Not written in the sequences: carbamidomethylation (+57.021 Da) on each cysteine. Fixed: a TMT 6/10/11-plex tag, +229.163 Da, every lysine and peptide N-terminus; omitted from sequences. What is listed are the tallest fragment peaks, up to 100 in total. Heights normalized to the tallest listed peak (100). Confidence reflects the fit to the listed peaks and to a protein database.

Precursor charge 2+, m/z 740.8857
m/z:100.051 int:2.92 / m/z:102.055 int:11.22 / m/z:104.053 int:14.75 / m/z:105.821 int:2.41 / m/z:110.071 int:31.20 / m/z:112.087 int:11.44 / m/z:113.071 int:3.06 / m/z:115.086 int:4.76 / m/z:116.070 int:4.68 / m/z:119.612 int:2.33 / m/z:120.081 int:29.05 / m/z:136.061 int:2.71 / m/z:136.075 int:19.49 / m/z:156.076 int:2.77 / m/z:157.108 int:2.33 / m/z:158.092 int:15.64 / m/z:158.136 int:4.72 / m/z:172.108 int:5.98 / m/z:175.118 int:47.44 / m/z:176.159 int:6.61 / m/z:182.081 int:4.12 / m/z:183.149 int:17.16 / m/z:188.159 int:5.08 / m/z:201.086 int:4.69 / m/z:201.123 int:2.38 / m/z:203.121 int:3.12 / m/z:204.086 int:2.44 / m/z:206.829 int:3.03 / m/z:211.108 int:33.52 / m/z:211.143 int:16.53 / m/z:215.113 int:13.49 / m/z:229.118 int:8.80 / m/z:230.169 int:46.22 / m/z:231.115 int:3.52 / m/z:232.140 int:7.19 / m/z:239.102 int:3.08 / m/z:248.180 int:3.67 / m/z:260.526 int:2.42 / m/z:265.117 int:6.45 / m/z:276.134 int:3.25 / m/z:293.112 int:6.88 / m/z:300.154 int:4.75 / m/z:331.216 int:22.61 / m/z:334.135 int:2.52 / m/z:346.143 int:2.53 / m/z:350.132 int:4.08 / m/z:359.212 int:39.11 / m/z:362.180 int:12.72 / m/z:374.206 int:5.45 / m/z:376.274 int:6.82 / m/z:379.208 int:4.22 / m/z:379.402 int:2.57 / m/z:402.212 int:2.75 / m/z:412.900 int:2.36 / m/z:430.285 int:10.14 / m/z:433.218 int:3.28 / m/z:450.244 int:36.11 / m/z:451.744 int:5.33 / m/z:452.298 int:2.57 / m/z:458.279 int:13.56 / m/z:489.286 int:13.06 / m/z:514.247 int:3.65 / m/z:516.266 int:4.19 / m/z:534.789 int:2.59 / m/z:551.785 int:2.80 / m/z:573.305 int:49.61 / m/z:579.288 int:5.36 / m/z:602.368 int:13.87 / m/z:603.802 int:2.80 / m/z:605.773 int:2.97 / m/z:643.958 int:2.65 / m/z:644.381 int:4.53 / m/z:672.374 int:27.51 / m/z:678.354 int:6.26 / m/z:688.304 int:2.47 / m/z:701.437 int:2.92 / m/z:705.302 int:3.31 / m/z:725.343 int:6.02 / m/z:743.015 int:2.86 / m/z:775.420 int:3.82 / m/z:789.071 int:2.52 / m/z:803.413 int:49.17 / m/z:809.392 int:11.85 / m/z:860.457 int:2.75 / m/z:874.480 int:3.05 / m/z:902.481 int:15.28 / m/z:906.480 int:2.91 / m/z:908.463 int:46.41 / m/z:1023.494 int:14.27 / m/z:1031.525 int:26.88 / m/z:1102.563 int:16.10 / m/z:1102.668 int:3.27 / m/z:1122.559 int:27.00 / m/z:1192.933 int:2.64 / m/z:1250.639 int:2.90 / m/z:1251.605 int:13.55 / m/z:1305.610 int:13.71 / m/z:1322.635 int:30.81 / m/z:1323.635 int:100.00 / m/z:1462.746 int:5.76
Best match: EVDVMVEAFGR
How sure: near certain
Chemical formula: C62[13C]4H106N15[15N]O20S
Calculated mass: 1479.7595 Da
Mass error: -1.8 ppm
Bonds covered: 10 of 10
Source protein: Glucuronosyltransferase (NEMVEDRAFT_v1g111143, A7SAP9)
Protein's organism: Nematostella vectensis
Assignments: b3 = 573.305, b5 = 803.413, y1 = 175.118, y8 = 908.463, cleaved tag = 230.169, b1 = 359.212, y4 = 450.244, int(VE-H2O) = 211.108, imm F = 120.081, b4 = 672.374, y10 = 1122.559, b7 = 1031.525, a1 = 331.216, b8 = 1102.563, y1-NH3 = 158.092, b6 = 902.481, imm M = 104.053, y9 = 1023.494, b2 = 458.279, y2-NH3 = 215.113, y3-NH3 = 362.180, y7 = 809.392, imm R-NH3 = 112.087, imm E = 102.055, a2 = 430.285, int(VE) = 229.118, y2 = 232.140, y6 = 678.354, y5 = 579.288, int(VEA) = 300.154, int(EA) = 201.086, a4 = 644.381, y3 = 379.208, a5 = 775.420, int(VM) = 231.115, y4-NH3 = 433.218, int(AFG) = 276.134, int(VM-CO) = 203.121, int(DVM) = 346.143, int(VE-CO) = 201.123, y1-H2O = 157.108

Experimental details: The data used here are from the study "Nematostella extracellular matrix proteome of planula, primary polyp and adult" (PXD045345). The material is from Nematostella vectensis. For digestion, trypsin was used. Recorded on Q Exactive.